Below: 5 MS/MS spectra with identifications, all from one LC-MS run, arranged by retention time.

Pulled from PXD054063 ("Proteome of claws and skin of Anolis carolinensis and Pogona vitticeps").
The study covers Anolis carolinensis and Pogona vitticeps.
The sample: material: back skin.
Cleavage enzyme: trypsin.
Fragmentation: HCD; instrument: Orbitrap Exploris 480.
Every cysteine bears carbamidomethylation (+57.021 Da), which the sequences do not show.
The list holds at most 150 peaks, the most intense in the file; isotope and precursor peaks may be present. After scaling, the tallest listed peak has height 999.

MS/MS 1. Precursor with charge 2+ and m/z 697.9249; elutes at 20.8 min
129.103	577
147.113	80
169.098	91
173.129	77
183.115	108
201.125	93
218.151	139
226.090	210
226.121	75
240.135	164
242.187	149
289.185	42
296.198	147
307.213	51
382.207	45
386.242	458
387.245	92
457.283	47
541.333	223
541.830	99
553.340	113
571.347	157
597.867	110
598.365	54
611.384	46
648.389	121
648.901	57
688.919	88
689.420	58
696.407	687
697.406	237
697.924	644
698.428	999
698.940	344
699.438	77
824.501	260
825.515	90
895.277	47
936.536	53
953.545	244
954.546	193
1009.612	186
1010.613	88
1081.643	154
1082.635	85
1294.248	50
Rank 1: VTIKEKPAAAPAAK
Estimated confidence: near certain
Modified residues: none
Residues whose order the peaks leave open: K6-A9
Ion assignments: 147.113 = y1 | 218.151 = y2 | 289.185 = y3 | 386.242 = y4 | 457.283 = y5 | 824.501 = y9 | 953.545 = y10 | 1081.643 = y11 | 597.867 = y12²⁺ | 648.389 = y13²⁺ | 201.125 = b2 | 571.347 = b5 | 1009.612 = b10 | 129.103 = y1-H2O | 183.115 = b2-H2O | 296.198 = b3-H2O | 553.340 = b5-H2O | 173.129 = a2 | 688.919 = prec-H2O²⁺ | 697.924 = prec²⁺ | 169.098 = int. PA | 240.135 = int. PAA | 242.187 = int. IK | 387.245 = y4 M+1 | 598.365 = y12²⁺ M+1 | 689.420 = prec-H2O²⁺ M+1 | 698.428 = prec²⁺ M+1 | 954.546 = y10 M+1 | 1010.613 = b10 M+1

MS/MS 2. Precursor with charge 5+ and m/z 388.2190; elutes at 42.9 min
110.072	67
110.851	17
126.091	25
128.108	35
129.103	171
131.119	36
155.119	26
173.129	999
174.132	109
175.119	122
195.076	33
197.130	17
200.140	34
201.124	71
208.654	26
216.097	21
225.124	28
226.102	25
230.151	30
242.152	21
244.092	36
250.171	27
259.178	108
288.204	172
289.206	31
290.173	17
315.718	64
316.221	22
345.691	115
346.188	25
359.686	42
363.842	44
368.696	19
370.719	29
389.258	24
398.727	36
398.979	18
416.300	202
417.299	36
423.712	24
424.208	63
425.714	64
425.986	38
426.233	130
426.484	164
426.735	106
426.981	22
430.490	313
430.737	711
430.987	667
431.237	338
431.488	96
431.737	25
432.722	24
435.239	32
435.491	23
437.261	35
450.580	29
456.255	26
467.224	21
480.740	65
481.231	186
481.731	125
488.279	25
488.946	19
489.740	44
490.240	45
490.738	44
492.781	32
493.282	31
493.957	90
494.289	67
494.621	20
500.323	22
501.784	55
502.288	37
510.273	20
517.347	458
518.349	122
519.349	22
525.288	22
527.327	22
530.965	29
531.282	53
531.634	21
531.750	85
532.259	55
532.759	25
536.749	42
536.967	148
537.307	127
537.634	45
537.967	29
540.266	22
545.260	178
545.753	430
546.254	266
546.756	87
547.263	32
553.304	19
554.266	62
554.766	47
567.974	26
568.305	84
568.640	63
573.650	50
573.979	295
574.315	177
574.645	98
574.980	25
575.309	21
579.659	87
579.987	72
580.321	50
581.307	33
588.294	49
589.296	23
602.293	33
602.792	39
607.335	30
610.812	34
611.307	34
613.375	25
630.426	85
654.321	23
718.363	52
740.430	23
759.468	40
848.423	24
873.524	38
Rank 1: SLQELRAHENEITKLR
Estimated confidence: near certain
Modified residues: none
Residues whose order the peaks leave open: S1-L2, R6-H8
Ion assignments: 175.119 = y1 | 288.204 = y2 | 416.300 = y3 | 208.654 = y3²⁺ | 517.347 = y4 | 259.178 = y4²⁺ | 630.426 = y5 | 315.718 = y5²⁺ | 759.468 = y6 | 873.524 = y7 | 437.261 = y7²⁺ | 501.784 = y8²⁺ | 456.255 = y11³⁺ | 740.430 = y12²⁺ | 493.957 = y12³⁺ | 536.967 = y13³⁺ | 579.659 = y14³⁺ | 201.124 = b2 | 654.321 = b11²⁺ | 200.140 = y3-NH3²⁺ | 500.323 = y4-NH3 | 250.171 = y4-H2O²⁺ | 492.781 = y8-H2O²⁺ | 553.304 = b5-H2O | 173.129 = a2 | 110.072 = imm H | 174.132 = a2 M+1 | 289.206 = y2 M+1 | 316.221 = y5²⁺ M+1 | 417.299 = y3 M+1 | 493.282 = y8-H2O²⁺ M+1 | 494.289 = y12³⁺ M+1 | 494.621 = y12³⁺ M+2 | 502.288 = y8²⁺ M+1 | 518.349 = y4 M+1 | 519.349 = y4 M+2

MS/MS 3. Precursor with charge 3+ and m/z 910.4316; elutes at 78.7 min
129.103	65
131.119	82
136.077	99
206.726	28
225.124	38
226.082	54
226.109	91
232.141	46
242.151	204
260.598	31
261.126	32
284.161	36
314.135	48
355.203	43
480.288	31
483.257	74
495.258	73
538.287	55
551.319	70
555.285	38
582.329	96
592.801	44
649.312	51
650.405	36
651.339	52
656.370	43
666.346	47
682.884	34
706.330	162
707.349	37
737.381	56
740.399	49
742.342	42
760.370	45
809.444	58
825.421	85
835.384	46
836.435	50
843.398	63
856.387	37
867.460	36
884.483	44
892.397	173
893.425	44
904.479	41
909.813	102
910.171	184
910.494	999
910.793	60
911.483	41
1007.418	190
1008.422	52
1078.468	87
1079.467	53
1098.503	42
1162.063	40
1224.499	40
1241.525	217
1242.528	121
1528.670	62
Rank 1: LQPDTPYSVTVSSIYADGEGGQMTGR
Estimated confidence: very likely
Modified residues: none
Residues whose order the peaks leave open: L1-Q2, P3-T5, P6-V11, S12-I14, G21-T24, G25-R26
Ion assignments: 232.141 = y2 | 649.312 = y6 | 706.330 = y7 | 835.384 = y8 | 892.397 = y9 | 1007.418 = y10 | 1078.468 = y11 | 1241.525 = y12 | 1528.670 = y15 | 242.151 = b2 | 555.285 = b5 | 1224.499 = y12-NH3 | 856.387 = y17-NH3²⁺ | 225.124 = b2-NH3 | 261.126 = int. PY | 314.135 = int. PDT | 136.077 = imm Y | 1008.422 = y10 M+1 | 1079.467 = y11 M+1 | 1242.528 = y12 M+1

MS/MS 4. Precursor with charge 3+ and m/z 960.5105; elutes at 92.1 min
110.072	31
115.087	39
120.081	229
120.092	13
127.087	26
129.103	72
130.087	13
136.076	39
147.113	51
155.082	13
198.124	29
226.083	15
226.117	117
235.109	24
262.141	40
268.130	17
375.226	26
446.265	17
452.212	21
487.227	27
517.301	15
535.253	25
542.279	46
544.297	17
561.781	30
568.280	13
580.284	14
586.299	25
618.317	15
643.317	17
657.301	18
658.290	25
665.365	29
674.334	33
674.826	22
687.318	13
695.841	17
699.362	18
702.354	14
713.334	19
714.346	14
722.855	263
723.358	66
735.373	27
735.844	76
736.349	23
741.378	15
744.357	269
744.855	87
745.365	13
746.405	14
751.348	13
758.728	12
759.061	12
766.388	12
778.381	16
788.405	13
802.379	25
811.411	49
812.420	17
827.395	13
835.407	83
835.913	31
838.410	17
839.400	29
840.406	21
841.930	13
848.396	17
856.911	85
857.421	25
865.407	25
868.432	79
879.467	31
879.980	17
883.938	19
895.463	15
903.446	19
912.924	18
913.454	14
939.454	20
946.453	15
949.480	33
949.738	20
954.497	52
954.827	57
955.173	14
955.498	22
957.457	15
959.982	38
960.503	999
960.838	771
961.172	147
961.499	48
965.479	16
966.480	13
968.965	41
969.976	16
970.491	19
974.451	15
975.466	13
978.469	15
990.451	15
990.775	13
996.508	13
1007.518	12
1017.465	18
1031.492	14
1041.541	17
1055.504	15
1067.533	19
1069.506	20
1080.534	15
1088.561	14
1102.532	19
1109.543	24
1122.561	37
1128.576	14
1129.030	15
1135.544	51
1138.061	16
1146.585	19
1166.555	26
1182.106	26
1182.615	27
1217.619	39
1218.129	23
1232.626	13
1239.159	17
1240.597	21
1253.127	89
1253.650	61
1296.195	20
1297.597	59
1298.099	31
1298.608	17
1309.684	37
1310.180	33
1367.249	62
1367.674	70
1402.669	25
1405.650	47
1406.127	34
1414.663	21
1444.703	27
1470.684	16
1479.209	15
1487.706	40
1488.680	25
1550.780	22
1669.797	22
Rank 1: HRLQTEIEDLSIDLERANSAAAALDK
Estimated confidence: very likely
Modified residues: none
Residues whose order the peaks leave open: H1-E8, S11-D13, L14-E15, R16-N18, S19-A20
Ion assignments: 147.113 = y1 | 262.141 = y2 | 375.226 = y3 | 446.265 = y4 | 517.301 = y5 | 746.405 = y8 | 544.297 = y11²⁺ | 665.365 = y13²⁺ | 879.467 = y17²⁺ | 1007.518 = b8 | 1122.561 = b9 | 561.781 = b9²⁺ | 618.317 = b10²⁺ | 1550.780 = b13 | 1067.533 = b18²⁺ | 1146.585 = b20²⁺ | 1182.106 = b21²⁺ | 1217.619 = b22²⁺ | 1253.127 = b23²⁺ | 1309.684 = b24²⁺ | 129.103 = y1-H2O | 130.087 = y1-NH3 | 1102.532 = b19-NH3²⁺ | 1138.061 = b20-NH3²⁺ | 954.497 = prec-H2O³⁺ | 960.503 = prec³⁺ | 110.072 = imm H | 954.827 = prec-H2O³⁺ M+1 | 960.838 = prec³⁺ M+1 | 961.172 = prec³⁺ M+2 | 961.499 = prec³⁺ M+3 | 1182.615 = b21²⁺ M+1 | 1218.129 = b22²⁺ M+1 | 1310.180 = b24²⁺ M+1

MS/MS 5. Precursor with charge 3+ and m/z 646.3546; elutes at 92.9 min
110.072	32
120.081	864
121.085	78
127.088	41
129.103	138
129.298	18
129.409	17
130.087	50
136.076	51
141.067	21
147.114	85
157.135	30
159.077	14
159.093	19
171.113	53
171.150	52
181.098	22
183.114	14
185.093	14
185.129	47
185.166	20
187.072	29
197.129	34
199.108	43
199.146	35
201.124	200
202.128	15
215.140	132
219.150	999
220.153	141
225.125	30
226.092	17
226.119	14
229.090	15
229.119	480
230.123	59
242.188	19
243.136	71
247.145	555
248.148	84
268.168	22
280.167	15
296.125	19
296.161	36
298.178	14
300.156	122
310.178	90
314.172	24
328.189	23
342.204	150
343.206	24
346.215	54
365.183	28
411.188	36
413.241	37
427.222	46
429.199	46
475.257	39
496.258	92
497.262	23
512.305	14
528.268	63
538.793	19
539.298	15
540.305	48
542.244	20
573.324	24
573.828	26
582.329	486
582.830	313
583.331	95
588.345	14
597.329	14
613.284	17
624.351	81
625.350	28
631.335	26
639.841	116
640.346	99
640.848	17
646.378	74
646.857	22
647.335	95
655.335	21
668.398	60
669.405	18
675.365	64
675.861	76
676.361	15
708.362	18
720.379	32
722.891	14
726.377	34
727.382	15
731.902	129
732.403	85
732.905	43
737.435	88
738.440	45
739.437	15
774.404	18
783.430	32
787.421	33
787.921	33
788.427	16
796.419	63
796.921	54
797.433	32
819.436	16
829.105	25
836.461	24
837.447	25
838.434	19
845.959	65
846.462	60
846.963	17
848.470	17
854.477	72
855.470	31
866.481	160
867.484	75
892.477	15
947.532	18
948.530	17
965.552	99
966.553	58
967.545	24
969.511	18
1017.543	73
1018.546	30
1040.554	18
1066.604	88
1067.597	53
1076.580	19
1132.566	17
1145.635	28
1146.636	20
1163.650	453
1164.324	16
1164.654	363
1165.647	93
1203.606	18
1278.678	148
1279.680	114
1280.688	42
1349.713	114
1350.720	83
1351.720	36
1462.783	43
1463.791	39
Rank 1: FVVELADPTVELKWYK
Estimated confidence: near certain
Modified residues: none
Residues whose order the peaks leave open: none
Ion assignments: 147.114 = y1 | 310.178 = y2 | 496.258 = y3 | 624.351 = y4 | 737.435 = y5 | 866.481 = y6 | 965.552 = y7 | 1066.604 = y8 | 1163.650 = y9 | 582.329 = y9²⁺ | 1278.678 = y10 | 639.841 = y10²⁺ | 1349.713 = y11 | 675.365 = y11²⁺ | 1462.783 = y12 | 731.902 = y12²⁺ | 796.419 = y13²⁺ | 845.959 = y14²⁺ | 597.329 = y15³⁺ | 247.145 = b2 | 346.215 = b3 | 475.257 = b4 | 588.345 = b5 | 774.404 = b7 | 129.103 = y1-H2O | 130.087 = y1-NH3 | 848.470 = y6-H2O | 947.532 = y7-H2O | 1145.635 = y9-H2O | 573.324 = y9-H2O²⁺ | 631.335 = y10-NH3²⁺ | 722.891 = y12-H2O²⁺ | 787.421 = y13-H2O²⁺ | 837.447 = y14-NH3²⁺ | 219.150 = a2 | 157.135 = int. LA-CO | 159.077 = int. AD-CO | 171.113 = int. PT-CO | 171.150 = int. VV-CO | 181.098 = int. PT-H2O | 183.114 = int. TV-H2O | 185.129 = int. LA | 187.072 = int. AD | 199.108 = int. PT | 199.146 = int. VV | 201.124 = int. TV | 215.140 = int. EL-CO | 225.125 = int. EL-H2O | 229.119 = int. VE | 242.188 = int. LK | 243.136 = int. EL | 280.167 = int. PTV-H2O | 296.161 = int. ELA-H2O | 298.178 = int. PTV | 300.156 = int. LAD | 314.172 = int. ELA | 328.189 = int. VVE | 342.204 = int. VEL | 413.241 = int. VELA | 427.222 = int. PTVE | 429.199 = int. ELAD | 540.305 = int. PTVEL | 668.398 = int. PTVELK | 120.081 = imm F | 136.076 = imm Y | 159.093 = imm W | 121.085 = imm F M+1 | 202.128 = int. TV M+1 | 220.153 = a2 M+1 | 230.123 = int. VE M+1 | 248.148 = b2 M+1 | 343.206 = int. VEL M+1 | 497.262 = y3 M+1 | 573.828 = y9-H2O²⁺ M+1 | 582.830 = y9²⁺ M+1 | 583.331 = y9²⁺ M+2 | 625.350 = y4 M+1 | 640.346 = y10²⁺ M+1 | 640.848 = y10²⁺ M+2 | 669.405 = int. PTVELK M+1 | 675.861 = y11²⁺ M+1 | 676.361 = y11²⁺ M+2 | 732.403 = y12²⁺ M+1 | 732.905 = y12²⁺ M+2 | 738.440 = y5 M+1 | 787.921 = y13-H2O²⁺ M+1 | 788.427 = y13-H2O²⁺ M+2 | 796.921 = y13²⁺ M+1 | 846.462 = y14²⁺ M+1 | 846.963 = y14²⁺ M+2 | 867.484 = y6 M+1 | 948.530 = y7-H2O M+1 | 966.553 = y7 M+1 | 1146.636 = y9-H2O M+1 | 1164.654 = y9 M+1 | 1165.647 = y9 M+2 | 1279.680 = y10 M+1 | 1280.688 = y10 M+2 | 1350.720 = y11 M+1 | 1351.720 = y11 M+2 | 1463.791 = y12 M+1